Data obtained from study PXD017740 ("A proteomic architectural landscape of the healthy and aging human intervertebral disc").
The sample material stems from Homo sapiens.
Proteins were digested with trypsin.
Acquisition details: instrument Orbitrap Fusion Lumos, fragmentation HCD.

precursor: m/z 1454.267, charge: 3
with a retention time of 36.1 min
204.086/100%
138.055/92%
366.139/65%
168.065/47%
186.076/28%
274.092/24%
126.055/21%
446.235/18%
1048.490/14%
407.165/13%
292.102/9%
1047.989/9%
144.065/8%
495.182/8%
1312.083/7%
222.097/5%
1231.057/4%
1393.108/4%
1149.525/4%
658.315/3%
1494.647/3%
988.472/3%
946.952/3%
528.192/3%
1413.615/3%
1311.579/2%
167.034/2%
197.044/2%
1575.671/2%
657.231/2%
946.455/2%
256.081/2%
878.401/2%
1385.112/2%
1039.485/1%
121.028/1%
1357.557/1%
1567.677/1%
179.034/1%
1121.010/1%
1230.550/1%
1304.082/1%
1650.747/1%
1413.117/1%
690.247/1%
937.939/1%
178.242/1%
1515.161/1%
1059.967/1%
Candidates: none found
Measured neutral mass: 4359.779 Da